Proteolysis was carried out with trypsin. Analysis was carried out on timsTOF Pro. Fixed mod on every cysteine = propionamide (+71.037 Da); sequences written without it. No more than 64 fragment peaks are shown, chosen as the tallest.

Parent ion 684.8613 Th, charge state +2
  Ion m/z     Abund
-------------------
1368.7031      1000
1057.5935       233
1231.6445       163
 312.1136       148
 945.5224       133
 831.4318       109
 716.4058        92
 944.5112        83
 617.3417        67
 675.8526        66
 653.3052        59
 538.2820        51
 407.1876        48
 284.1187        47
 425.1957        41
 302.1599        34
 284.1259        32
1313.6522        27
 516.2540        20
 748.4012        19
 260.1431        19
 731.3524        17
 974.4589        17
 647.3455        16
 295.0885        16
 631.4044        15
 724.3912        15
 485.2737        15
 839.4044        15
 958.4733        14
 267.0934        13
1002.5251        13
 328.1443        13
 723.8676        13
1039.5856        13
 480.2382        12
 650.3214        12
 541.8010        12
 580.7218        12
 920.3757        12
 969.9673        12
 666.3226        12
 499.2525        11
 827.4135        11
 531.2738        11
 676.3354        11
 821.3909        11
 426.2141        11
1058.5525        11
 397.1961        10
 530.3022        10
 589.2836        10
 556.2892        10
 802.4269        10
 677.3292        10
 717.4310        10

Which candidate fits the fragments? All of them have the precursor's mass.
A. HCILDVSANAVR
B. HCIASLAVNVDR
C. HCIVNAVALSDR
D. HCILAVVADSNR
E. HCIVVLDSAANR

Best fit: A

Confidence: very strong, 99%
Marked peaks:
ion	m/z
a2	284.1187
b2	312.1136
a3	397.1961
b3-H2O	407.1876
b3	425.1957
y5	530.3022
b4	538.2820
b11-NH3(2+)	589.2836
y6	617.3417
b5	653.3052
p-H2O(2+)	675.8526
p-NH3(2+)	676.3354
y7	716.4058
b7-H2O	821.3909
y8	831.4318
b7	839.4044
y9	944.5112
y10-H2O	1039.5856
y10	1057.5935
y11	1231.6445
p	1368.7031